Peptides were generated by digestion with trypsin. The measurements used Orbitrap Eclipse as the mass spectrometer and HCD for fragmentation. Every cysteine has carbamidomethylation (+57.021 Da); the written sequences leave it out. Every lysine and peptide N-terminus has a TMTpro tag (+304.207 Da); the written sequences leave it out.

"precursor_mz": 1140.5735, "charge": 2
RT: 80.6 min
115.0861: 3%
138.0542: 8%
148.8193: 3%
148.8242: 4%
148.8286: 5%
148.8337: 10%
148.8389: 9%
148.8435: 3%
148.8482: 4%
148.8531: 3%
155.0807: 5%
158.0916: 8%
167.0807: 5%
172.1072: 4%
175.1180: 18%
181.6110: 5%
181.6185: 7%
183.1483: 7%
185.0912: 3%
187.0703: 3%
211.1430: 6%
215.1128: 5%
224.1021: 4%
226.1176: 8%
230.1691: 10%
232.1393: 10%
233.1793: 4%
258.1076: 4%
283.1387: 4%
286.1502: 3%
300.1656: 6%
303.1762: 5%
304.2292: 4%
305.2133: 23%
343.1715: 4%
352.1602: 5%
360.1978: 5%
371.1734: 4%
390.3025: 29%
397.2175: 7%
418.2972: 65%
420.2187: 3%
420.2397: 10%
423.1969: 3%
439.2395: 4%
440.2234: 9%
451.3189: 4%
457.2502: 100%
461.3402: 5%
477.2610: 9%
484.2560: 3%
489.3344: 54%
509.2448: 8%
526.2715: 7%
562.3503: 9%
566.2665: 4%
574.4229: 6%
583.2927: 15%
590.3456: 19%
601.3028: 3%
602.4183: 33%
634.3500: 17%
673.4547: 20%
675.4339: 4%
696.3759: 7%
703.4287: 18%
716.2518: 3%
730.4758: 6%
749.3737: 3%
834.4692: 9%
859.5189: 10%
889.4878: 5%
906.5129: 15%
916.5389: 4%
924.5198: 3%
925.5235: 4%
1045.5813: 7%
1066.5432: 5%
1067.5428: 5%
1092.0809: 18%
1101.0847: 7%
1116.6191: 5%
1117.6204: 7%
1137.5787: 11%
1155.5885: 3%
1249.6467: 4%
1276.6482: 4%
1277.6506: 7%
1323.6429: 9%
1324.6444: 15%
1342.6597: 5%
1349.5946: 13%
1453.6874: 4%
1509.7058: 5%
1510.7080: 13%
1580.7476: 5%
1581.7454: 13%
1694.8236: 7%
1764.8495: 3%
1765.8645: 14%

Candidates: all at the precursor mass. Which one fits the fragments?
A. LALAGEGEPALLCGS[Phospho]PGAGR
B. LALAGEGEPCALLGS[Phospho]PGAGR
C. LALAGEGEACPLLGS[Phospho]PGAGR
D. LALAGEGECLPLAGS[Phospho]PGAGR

Answer: C
b and y ions matched to peaks: 13 for A, 13 for B, 15 for C and 13 for D.

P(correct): 0.99
Interpreted peaks:
int PG	155.0807
y1-NH3	158.0916
y1	175.1180
int PL-CO	183.1483
int GE	187.0703
int PL	211.1430
y2-NH3	215.1128
int PGA	226.1176
y2	232.1393
int AGE	258.1076
int PGAG	283.1387
y3-NH3	286.1502
y3	303.1762
whole tag	305.2133
y4-NH3	343.1715
y4	360.1978
int CPL	371.1734
a1	390.3025
b1	418.2972
y5-NH3	440.2234
y5	457.2502
a2	461.3402
int CPLL	484.2560
b2	489.3344
y6-H3PO4	526.2715
a3	574.4229
y7-H3PO4	583.2927
b3	602.4183
b4	673.4547
y8-H3PO4	696.3759
b5	730.4758
b6	859.5189
y10-H3PO4	906.5129
b7	916.5389
b8	1045.5813
y11-H3PO4	1066.5432
y11-H3PO4 13C	1067.5428
b9	1116.6191
y12-H3PO4	1137.5787
b10	1276.6482
y14-H3PO4	1323.6429
y16-H3PO4	1509.7058
y17-H3PO4	1580.7476
y19-H3PO4	1764.8495